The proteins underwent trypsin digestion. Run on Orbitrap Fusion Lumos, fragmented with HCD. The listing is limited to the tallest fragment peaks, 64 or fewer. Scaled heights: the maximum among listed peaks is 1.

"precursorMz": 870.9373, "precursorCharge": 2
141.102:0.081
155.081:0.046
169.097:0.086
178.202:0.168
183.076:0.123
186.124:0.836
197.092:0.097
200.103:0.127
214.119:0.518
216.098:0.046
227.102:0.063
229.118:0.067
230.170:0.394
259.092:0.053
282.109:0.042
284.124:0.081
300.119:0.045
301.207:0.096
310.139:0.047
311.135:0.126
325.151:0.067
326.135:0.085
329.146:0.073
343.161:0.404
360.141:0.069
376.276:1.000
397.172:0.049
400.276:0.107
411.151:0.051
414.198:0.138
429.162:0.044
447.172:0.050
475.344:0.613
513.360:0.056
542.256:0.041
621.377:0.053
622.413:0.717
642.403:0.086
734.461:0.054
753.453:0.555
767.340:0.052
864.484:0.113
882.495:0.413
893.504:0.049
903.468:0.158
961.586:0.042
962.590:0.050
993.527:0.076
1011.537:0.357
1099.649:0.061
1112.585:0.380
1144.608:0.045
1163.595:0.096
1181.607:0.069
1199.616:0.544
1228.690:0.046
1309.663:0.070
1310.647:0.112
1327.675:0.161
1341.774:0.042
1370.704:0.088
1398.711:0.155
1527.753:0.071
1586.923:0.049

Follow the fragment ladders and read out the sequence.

A precursor at m/z 870.9373 with charge 2+ means a neutral mass of 1739.860 Da.

y ladder as read from the C-terminus, with water plus a proton (19.018) as the base:
y1 376.276: +357.258 = K(+229.16)
y2 475.344: +99.068 = V
y3 622.413: +147.069 = F
y4 753.453: +131.040 = M
y5 882.495: +129.042 = E
y6 1011.537: +129.042 = E
y7 1112.585: +101.048 = T
y8 1199.616: +87.031 = S
y9 1327.675: +128.059 = Q
y10 1398.711: +71.036 = A
y11 1527.753: +129.042 = E
Delta (MH+ - last y): 213.11 = a gap that could be G + R, or N + V

Take a proton (1.007) as the start and read the b series from the N-terminus:
b2 214.119: +213.112 = a gap that could be G + R, or N + V
b3 343.161: +129.042 = E
b4 414.198: +71.037 = A
b5 542.256: +128.058 = Q

Sequence with mass gaps: [213.112 Da]EAQSTEEMFVK[TMT6plex].

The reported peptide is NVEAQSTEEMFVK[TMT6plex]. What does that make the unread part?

213.112 = NV (calculated 213.111)
Whole peptide: calculated 1739.860 Da, measured 1739.860.

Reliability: very high
Assignments: 376.28 y1; 186.12 a2; 622.41 y3; 475.34 y2; 753.45 y4; 1199.62 y8; 214.12 b2; 882.50 y5; 343.16 b3; 230.17 tag ion; 1112.59 y7; 1011.54 y6; 1327.68 y9; 1398.71 y10; 414.20 b4; 200.10 int AQ; 311.14 int EAQ-H2O; 864.48 y5-H2O; 1310.65 y9-NH3; 197.09 b2-NH3; 326.14 b3-NH3; 993.53 y6-H2O; 329.15 int EAQ; 1527.75 y11; 1309.66 y9-H2O; 1181.61 y8-H2O; 360.14 int TEE; 229.12 int VE; 325.15 b3-H2O; 259.09 int EE; 447.17 int STEE; 397.17 b4-NH3; 216.10 int QS; 542.26 b5